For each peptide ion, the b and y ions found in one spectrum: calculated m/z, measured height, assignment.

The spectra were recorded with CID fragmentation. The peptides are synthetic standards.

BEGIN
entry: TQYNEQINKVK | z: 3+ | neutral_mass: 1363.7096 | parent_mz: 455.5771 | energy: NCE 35
M/Z	Rel. Int.	annotation
230.114	9	b2
429.756	17	y7++
486.777	3	y8++
488.319	2	y4
568.309	100	y9++
601.403	2	y5
632.338	8	y10++
END

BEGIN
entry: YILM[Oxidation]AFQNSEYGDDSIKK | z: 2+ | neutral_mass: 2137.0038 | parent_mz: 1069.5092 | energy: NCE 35
M/Z	Rel. Int.	annotation
475.324	38	y4
537.274	15	b4
590.351	54	y5
608.311	23	b5
705.378	15	y6
755.380	23	b6
762.399	46	y7
801.376	15	y14++
874.893	54	y15++
883.438	23	b7
925.463	100	y8
931.435	85	y16++
987.977	8	y17++
996.456	15	b17++
997.481	31	b8
1054.505	31	y9
1141.537	69	y10
1213.556	23	b10
1255.580	100	y11
1376.619	23	b11
1383.639	38	y12
1530.707	77	y13
1548.667	15	b13
1601.744	69	y14
1663.694	23	b14
1863.811	15	b16
END

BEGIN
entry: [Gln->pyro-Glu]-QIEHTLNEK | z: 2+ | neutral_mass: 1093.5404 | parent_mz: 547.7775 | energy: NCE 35
M/Z	Rel. Int.	annotation
225.123	3	b2
276.155	9	y2
353.182	3	b6++
354.166	3	b3
371.198	51	y6++
390.198	31	y3
435.719	14	y7++
474.725	8	b8++
491.225	56	b4
492.261	10	y8++
503.282	42	y4
592.273	30	b5
604.330	100	y5
705.357	17	b6
741.389	28	y6
819.400	25	b7
870.432	5	y7
948.442	53	b8
END

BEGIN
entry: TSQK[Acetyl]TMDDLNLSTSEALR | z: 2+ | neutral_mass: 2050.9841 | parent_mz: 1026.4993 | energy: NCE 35
M/Z	Rel. Int.	annotation
317.146	1	b3
359.240	11	y3
487.251	9	b4
488.283	11	y4
495.764	2	y9++
575.315	22	y5
588.299	6	b5
609.820	3	y11++
676.362	23	y6
688.822	4	b12++
719.339	10	b6
763.394	100	y7
783.377	2	y14++
834.366	13	b7
868.430	13	y15++
876.479	34	y8
932.459	28	y16++
939.443	4	b17++
949.393	11	b8
975.975	3	y17++
990.521	84	y9
1062.477	21	b9
1103.605	27	y10
1176.520	13	b10
1218.632	26	y11
1289.604	49	b11
1333.659	44	y12
1376.636	16	b12
1464.700	31	y13
1477.684	4	b13
1564.716	1	b14
1565.748	34	y14
1693.759	7	b15
1735.853	11	y15
1764.796	3	b16
1877.880	8	b17
END

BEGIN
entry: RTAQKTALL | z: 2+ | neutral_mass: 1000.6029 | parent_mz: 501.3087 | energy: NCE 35
M/Z	Rel. Int.	annotation
245.186	22	y2
258.156	7	b2
293.177	4	b5++
316.223	3	y3
329.193	20	b3
343.701	12	b6++
379.219	22	b7++
417.271	8	y4
435.761	100	b8++
457.252	99	b4
545.366	7	y5
585.347	75	b5
686.394	22	b6
757.432	39	b7
845.509	4	y8
870.516	4	b8
END

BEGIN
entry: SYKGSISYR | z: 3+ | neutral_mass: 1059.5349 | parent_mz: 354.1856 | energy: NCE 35
M/Z	Rel. Int.	annotation
169.595	1	y2++
175.119	13	y1
213.111	30	y3++
251.103	4	b2
262.129	4	b5++
269.653	8	y4++
318.671	22	b6++
338.182	24	y2
362.187	5	b7++
379.198	2	b3
405.727	24	y7++
425.214	100	y3
436.219	9	b4
443.719	2	b8++
487.259	8	y8++
523.251	18	b5
538.298	2	y4
636.335	11	b6
END

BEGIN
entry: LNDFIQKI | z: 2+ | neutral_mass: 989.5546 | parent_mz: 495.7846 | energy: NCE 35
M/Z	Rel. Int.	annotation
228.134	25	b2
251.173	8	y4++
260.197	31	y2
324.708	2	y5++
343.161	19	b3
382.221	22	y6++
388.255	17	y3
430.237	61	b7++
439.243	44	y7++
490.230	2	b4
501.340	5	y4
603.314	15	b5
648.408	19	y5
731.372	32	b6
763.435	100	y6
859.467	34	b7
877.478	22	y7
END

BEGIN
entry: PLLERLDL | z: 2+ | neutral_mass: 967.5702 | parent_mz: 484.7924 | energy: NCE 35
M/Z	Rel. Int.	annotation
211.144	38	b2
247.129	3	y2
324.228	8	b3
360.213	2	y3
361.732	5	b6++
379.724	2	y6++
419.245	73	b7++
436.266	3	y7++
453.271	11	b4
516.314	6	y4
609.372	4	b5
645.357	28	y5
722.456	7	b6
758.441	100	y6
837.483	8	b7
871.525	14	y7
END

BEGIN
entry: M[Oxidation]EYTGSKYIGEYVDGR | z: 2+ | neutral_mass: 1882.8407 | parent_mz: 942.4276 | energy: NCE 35
M/Z	Rel. Int.	annotation
277.085	2	b2
347.167	3	y3
440.149	13	b3
446.236	5	y4
454.727	5	y8++
536.259	2	y9++
541.196	6	b4
545.250	3	b9++
598.218	5	b5
609.299	27	y5
643.822	3	y11++
672.333	6	y12++
685.250	8	b6
719.813	3	b12++
722.857	15	y13++
738.342	10	y6
795.363	100	y7
804.389	58	y14++
813.345	19	b7
826.861	3	b14++
855.372	6	b15++
868.910	18	y15++
908.447	45	y8
976.408	13	b8
1071.510	84	y9
1089.492	24	b9
1146.514	3	b10
1199.605	21	y10
1275.556	11	b11
1286.638	16	y11
1343.659	31	y12
1438.620	5	b12
1444.707	24	y13
1537.688	5	b13
1607.770	10	y14
1652.715	55	b14
END

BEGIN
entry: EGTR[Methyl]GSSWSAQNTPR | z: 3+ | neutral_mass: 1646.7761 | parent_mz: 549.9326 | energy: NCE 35
M/Z	Rel. Int.	annotation
175.119	5	y1
187.071	2	b2
272.172	40	y2
308.164	19	y5++
343.683	20	y6++
345.164	1	b7++
373.219	35	y3
387.199	29	y7++
438.204	28	b8++
458.236	4	b4
480.238	21	y8++
481.720	38	b9++
487.262	89	y4
515.257	6	b5
517.239	52	b10++
523.754	7	y9++
567.270	6	y10++
581.268	44	b11++
602.289	6	b6
615.321	100	y5
638.289	29	b12++
680.839	19	y12++
686.358	55	y6
688.813	33	b13++
689.321	26	b7
731.363	2	y13++
737.339	2	b14++
759.874	2	y14++
773.390	58	y7
875.401	30	b8
959.469	1	y8
962.433	11	b9
1033.470	11	b10
END

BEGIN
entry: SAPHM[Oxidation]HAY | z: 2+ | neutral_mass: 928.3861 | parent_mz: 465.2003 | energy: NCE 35
M/Z	Rel. Int.	annotation
159.076	2	b2
182.081	5	y1
253.118	4	y2
337.639	1	y5++
339.145	3	b6++
374.663	24	b7++
386.166	100	y6++
390.177	1	y3
393.188	2	b4
421.684	2	y7++
537.213	3	y4
674.271	2	y5
677.282	4	b6
748.320	3	b7
771.324	8	y6
END

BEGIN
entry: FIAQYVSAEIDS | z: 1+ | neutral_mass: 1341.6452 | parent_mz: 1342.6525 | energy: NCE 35
M/Z	Rel. Int.	annotation
621.273	2	y6
623.319	2	b5
720.341	6	y7
722.387	22	b6
809.419	7	b7
880.456	31	b8
883.404	7	y8
1009.499	85	b9
1011.463	6	y9
1082.500	5	y10
1122.583	100	b10
1195.584	1	y11
1237.610	62	b11
END

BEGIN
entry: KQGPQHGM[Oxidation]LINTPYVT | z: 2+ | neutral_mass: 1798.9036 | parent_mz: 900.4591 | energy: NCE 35
M/Z	Rel. Int.	annotation
479.250	11	y4
539.294	1	b5
580.298	3	y5
661.338	4	b12++
676.353	6	b6
694.341	2	y6
695.345	1	y12++
709.864	1	b13++
733.374	4	b7
772.382	1	y14++
791.396	20	b14++
807.425	1	y7
836.412	3	y15++
840.930	100	b15++
880.409	2	b8
993.493	3	b9
1106.578	10	b10
1124.566	2	y10
1220.620	5	b11
1261.625	1	y11
1321.668	15	b12
1543.757	2	y14
END

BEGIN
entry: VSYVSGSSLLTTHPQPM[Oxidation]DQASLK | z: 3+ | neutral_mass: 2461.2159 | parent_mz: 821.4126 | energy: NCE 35
M/Z	Rel. Int.	annotation
350.171	4	b3
449.239	4	b4
517.253	1	y9++
536.271	3	b5
546.325	3	y5
565.779	2	y10++
593.293	2	b6
634.309	3	y11++
661.352	2	y6
666.843	2	b13++
680.325	2	b7
684.832	6	y12++
715.370	3	b14++
735.356	13	y13++
767.357	4	b8
779.399	3	b15++
791.898	14	y14++
808.387	3	y7
848.440	11	y15++
880.441	3	b9
891.956	17	y16++
905.440	2	y8
935.472	15	y17++
958.957	2	b18++
963.983	50	y18++
993.525	4	b10
1007.499	100	y19++
1022.986	2	b19++
1057.033	29	y20++
1058.504	5	b20++
1102.020	2	b21++
1130.551	3	y10
1138.565	14	y21++
1182.081	5	y22++
1332.679	2	b13
END